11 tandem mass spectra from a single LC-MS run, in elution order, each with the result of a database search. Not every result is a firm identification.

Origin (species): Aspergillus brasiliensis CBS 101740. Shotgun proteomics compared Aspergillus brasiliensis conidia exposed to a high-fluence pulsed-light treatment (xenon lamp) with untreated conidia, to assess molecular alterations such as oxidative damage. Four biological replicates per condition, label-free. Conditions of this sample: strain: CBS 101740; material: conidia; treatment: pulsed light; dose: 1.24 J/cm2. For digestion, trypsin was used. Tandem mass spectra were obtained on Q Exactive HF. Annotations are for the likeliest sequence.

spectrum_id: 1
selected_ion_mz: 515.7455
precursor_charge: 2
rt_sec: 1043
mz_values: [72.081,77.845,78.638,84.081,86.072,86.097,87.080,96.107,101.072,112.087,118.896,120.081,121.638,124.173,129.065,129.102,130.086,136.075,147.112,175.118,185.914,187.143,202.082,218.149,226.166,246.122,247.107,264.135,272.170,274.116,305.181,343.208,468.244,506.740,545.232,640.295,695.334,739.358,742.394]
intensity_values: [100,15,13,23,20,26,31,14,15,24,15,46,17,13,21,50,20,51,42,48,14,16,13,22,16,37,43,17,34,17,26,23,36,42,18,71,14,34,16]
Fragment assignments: y1 = 147.112; y2 = 218.149; y3 = 305.181; y4 = 468.244; y6 = 640.295; y7 = 739.358; y1-H2O = 129.102; y1-NH3 = 130.086; b2-H2O = 274.116; b5-H2O = 545.232; a1 = 101.072; a2 = 264.135; prec-H2O^2 = 506.740; immonium V = 72.081; immonium K-NH3 = 84.081; immonium Y = 136.075
Interpretation: QYVGDYSAK, near certain, 99%
Mods: none | Calculated monoisotopic mass: 1029.4767 Da | Explained intensity: 52% | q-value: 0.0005 | Species: Aspergillus brasiliensis | Neutral mass: 1029.476 Da | Residues whose order the peaks leave open: Q1-Y2, G4-D5

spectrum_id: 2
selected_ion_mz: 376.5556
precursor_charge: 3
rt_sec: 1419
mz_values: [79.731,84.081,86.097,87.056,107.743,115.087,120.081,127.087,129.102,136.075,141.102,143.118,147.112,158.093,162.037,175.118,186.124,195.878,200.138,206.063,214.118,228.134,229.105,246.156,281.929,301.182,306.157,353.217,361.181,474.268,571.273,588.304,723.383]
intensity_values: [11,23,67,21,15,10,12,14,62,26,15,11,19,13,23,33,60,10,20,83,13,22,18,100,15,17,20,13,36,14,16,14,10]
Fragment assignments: y1 = 175.118; y2 = 246.156; y3 = 361.181; y4 = 474.268; y5 = 588.304; b2 = 200.138; y1-NH3 = 158.093; b3-H2O^2 = 141.102; immonium K-NH3 = 84.081; immonium L/I = 86.097; immonium N = 87.056
Interpretation: AKVQLNLDAR, near certain, 99%
Mods: none | Calculated monoisotopic mass: 1126.6459 Da | Explained intensity: 42% | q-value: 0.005 | Species: Aspergillus brasiliensis | Neutral mass: 1126.645 Da | Residues whose order the peaks leave open: A1-K2, V3-L5

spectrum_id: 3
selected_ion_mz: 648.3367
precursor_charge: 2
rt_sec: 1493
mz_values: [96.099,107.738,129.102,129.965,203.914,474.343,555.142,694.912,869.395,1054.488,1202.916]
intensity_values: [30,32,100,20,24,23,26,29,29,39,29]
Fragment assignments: y7 = 869.395; y9 = 1054.488; y1-H2O = 129.102
Interpretation: KIANPAYFEDK, toss-up, 60%
Neutral mass: 1294.659 Da

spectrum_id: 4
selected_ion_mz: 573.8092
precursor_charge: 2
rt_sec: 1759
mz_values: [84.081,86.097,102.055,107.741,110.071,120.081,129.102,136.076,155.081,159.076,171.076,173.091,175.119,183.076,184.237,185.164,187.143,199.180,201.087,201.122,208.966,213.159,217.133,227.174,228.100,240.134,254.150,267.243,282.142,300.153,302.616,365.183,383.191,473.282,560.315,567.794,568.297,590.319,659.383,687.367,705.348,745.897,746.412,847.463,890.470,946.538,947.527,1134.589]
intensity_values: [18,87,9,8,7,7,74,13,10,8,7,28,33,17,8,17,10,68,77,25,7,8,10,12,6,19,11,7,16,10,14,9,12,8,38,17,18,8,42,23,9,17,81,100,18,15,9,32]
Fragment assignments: y1 = 175.119; y4 = 473.282; y5 = 560.315; y6 = 659.383; y7 = 746.412; y8 = 847.463; y9 = 946.538; b2 = 201.087; b3 = 300.153; b2-H2O = 183.076; b3-H2O = 282.142; b4-H2O = 383.191; a1 = 102.055; a2 = 173.091; int VT = 201.122; immonium L/I = 86.097
Interpretation: EAVTSVSNAIR, near certain, 99%
Mods: none | Calculated monoisotopic mass: 1145.6041 Da | Explained intensity: 54% | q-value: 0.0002 | Species: Aspergillus brasiliensis | Neutral mass: 1145.604 Da | Residues whose order the peaks leave open: E1-A2, N8-I10

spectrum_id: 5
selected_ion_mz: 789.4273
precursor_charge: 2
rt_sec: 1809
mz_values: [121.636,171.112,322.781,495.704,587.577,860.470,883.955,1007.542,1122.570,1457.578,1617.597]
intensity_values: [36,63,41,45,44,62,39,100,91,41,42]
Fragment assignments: y7 = 860.470; y8 = 1007.542; y9 = 1122.570; b2 = 171.112
Interpretation: AVATIDFYKGHTVR, very likely, 90%
Mods: none | Calculated monoisotopic mass: 1576.8362 Da | Explained intensity: 52% | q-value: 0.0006 | Species: Aspergillus brasiliensis | Neutral mass: 1576.840 Da | Residues whose order the peaks leave open: A1-V2, A3-I5, Y8-R14

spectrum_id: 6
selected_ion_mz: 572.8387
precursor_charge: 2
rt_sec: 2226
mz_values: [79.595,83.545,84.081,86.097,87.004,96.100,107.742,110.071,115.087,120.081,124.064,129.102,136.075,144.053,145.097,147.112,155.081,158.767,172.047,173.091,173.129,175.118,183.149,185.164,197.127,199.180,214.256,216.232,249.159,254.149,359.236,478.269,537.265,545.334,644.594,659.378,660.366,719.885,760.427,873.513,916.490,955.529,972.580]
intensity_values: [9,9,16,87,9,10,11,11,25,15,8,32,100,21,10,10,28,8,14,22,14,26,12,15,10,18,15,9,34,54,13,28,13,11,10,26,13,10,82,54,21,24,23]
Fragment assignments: y1 = 175.118; y3 = 359.236; y5 = 545.334; y6 = 659.378; y7 = 760.427; y8 = 873.513; y9 = 972.580; b2 = 173.091; b2-H2O = 155.081; b3-H2O = 254.149; a2 = 145.097; immonium L/I = 86.097
Interpretation: ATVLTNSVIAR, near certain, 99%
Mods: none | Calculated monoisotopic mass: 1143.6612 Da | Explained intensity: 44% | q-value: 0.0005 | Species: Aspergillus brasiliensis | Neutral mass: 1143.663 Da | Residues whose order the peaks leave open: A1-T2, S7-V8, I9-A10

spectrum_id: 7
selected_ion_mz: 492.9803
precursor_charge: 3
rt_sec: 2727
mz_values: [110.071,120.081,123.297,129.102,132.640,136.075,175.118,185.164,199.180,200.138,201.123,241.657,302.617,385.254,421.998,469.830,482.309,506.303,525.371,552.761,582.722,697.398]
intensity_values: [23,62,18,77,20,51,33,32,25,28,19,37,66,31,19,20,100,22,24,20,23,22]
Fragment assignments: y1 = 175.118; y3 = 385.254; y4 = 482.309; y4^2 = 241.657; y6 = 697.398; b2 = 200.138; b5 = 525.371
Interpretation: AKLVIIAANTPPLR, very likely, 90%
Mods: none | Calculated monoisotopic mass: 1475.9188 Da | Explained intensity: 36% | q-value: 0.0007 | Species: Aspergillus brasiliensis | Neutral mass: 1475.919 Da | Residues whose order the peaks leave open: A1-K2, L3-I5, I6-A8, N9-T10, P12-L13

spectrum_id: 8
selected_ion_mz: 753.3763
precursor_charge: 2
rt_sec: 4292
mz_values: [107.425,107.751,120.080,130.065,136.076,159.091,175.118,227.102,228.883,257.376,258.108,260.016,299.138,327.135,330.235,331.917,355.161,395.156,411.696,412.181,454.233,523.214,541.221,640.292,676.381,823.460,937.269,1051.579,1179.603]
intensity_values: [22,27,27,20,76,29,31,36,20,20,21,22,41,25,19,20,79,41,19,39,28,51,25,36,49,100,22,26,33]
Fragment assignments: y1 = 175.118; y6 = 676.381; y7 = 823.460; y9 = 1051.579; y10 = 1179.603; b2 = 327.135; a2 = 299.138; int QE = 258.108; immonium F = 120.080; immonium Y = 136.076
Interpretation: YYQEVFGMTLVR, very likely, 90%
Mods: none | Calculated monoisotopic mass: 1504.7384 Da | Explained intensity: 43% | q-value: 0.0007 | Species: Aspergillus brasiliensis | Neutral mass: 1504.738 Da | Residues whose order the peaks leave open: E4-V5, G7-V11

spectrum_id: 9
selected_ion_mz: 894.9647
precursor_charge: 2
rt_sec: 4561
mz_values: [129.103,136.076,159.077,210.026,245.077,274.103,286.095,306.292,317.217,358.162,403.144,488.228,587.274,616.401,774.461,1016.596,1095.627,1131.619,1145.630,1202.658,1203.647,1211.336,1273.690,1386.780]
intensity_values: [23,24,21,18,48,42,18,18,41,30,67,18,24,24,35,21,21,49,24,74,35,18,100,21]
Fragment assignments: y3 = 317.217; y6 = 616.401; y8 = 774.461; y10 = 1016.596; y11 = 1131.619; y12 = 1202.658; y13 = 1273.690; y14 = 1386.780; b2 = 159.077; b3 = 274.103; b4 = 403.144; y1-H2O = 129.103; int DE = 245.077; int DEI = 358.162
Interpretation: SADEIAADELSASVIGIK, near certain, 99%
Mods: none | Calculated monoisotopic mass: 1787.9153 Da | Explained intensity: 73% | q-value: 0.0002 | Species: Aspergillus brasiliensis | Neutral mass: 1787.915 Da | Residues whose order the peaks leave open: S1-A2, E9-L10, S11-A12, S13-I15, G16-K18

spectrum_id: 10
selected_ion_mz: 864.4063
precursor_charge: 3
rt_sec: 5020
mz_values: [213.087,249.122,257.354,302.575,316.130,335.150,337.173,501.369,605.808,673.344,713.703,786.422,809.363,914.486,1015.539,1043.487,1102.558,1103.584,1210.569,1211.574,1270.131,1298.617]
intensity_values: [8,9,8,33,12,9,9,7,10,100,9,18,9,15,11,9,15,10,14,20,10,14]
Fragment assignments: y2 = 335.150; y5 = 673.344; y5^2 = 337.173; y6 = 786.422; y7 = 914.486; y8 = 1015.539; y9 = 1102.558; b6 = 809.363; int PD = 213.087; int TF = 249.122
Interpretation: C(+57.02)TTFWLPDTFGYSTQIPQIC(+57.02)R, very likely, 90%
Mods: carbamidomethylation on C1 and carbamidomethylation on C20 | Calculated monoisotopic mass: 2590.1985 Da | Explained intensity: 56% | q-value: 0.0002 | Species: Aspergillus brasiliensis | Neutral mass: 2590.197 Da | Residues whose order the peaks leave open: C1-L6, P7-Y12, P17-I19, C20-R21

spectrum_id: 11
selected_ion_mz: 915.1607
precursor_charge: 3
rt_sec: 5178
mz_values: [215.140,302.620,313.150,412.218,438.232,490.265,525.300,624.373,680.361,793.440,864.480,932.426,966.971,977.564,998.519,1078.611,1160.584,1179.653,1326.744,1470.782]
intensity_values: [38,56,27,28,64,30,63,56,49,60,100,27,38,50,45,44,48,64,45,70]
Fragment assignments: y4 = 438.232; y6 = 680.361; y7 = 793.440; y8 = 864.480; y9 = 977.564; y10 = 1078.611; y11 = 1179.653; y12 = 1326.744; y14 = 1470.782; b4 = 313.150; b5 = 412.218; b6 = 525.300; b7 = 624.373; b13 = 1160.584; int TL = 215.140
Interpretation: PAGSVLVTGGTGYIGSFTTLALLEAGYK, near certain, 99%
Mods: none | Calculated monoisotopic mass: 2742.4480 Da | Explained intensity: 80% | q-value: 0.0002 | Species: Aspergillus brasiliensis | Neutral mass: 2742.460 Da | Residues whose order the peaks leave open: P1-S4, T8-Y13, G15-S16, L23-E24, A25-K28